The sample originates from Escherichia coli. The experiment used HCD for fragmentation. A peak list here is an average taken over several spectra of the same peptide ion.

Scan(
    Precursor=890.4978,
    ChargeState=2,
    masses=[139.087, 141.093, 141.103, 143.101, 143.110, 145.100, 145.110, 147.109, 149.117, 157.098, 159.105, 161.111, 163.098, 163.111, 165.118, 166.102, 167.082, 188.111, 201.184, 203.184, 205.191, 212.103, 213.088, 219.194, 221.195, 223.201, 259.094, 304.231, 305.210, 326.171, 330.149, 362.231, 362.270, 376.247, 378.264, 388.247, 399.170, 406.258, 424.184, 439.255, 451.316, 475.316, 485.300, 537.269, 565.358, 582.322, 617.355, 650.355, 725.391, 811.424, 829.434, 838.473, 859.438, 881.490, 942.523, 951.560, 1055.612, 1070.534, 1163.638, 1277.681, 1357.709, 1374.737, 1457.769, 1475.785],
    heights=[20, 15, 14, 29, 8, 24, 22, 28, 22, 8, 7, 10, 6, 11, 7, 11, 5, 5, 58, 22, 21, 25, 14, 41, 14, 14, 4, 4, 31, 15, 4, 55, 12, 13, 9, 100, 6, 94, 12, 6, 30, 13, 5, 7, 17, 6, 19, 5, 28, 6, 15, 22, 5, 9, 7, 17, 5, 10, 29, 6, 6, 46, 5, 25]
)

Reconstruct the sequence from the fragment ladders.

Precursor m/z 890.4978, charge 2+, neutral mass 1778.981 Da.

Start at 19.018 (water plus a proton) and follow the y series from the C-terminus:
y1 451.316: +432.298 = K(+304.21)
y2 565.358: +114.042 = N
y(n) 725.391: +160.033 = a gap that fits C + G (order open)
y(n) 838.473: +113.082 = L/I
y(n) 951.560: +113.087 = L/I
y(n) 1163.638: +212.078 = a gap that fits D + P (order open)
y(n) 1277.681: +114.043 = N
y(n) 1374.737: +97.056 = P
Going from the last y ion to the whole peptide (MH+): 405.25 = T with the terminal +304.21

The b series is read from the N-terminus and starts from a proton (1.007):
b1 406.258: +405.251 = T with the terminal +304.21
b3 617.355: +211.097 = a gap that fits N + P (order open)
b5 829.434: +212.079 = a gap that fits D + P (order open)
b6 942.523: +113.089 = L/I
b7 1055.612: +113.089 = L/I
Gap between the last b ion and the whole peptide (MH+, less water): 706.37 = a stretch that the mass alone does not identify

Result: [iTRAQ8plex]-TPN{212.079}LL{160.033}NK[iTRAQ8plex], incomplete where a mass is shown. L is written for L/I.

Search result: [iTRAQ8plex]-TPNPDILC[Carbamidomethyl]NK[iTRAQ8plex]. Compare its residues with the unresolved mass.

212.079: PD, 212.080 by calculation
160.033: C[Carbamidomethyl], 160.031 by calculation
Whole peptide: calculated 1778.981 Da, measured 1778.981.

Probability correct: 0.99
Identified fragments: tag ion (305.210), internal PDI (326.171), a1 (378.264), b1 (406.258), internal PNPD (424.184), internal PDIL (439.255), y1 (451.316), a2 (475.316), b2-H2O (485.300), internal PNPDI (537.269), y2 (565.358), y7++ (582.322), b3 (617.355), internal PNPDIL (650.355), y3 (725.391), b5-H2O (811.424), b5 (829.434), y4 (838.473), precursor-H2O++ (881.490), b6 (942.523), y5 (951.560), b7 (1055.612), y7 (1163.638), y8 (1277.681), y9-NH3 (1357.709), y9 (1374.737)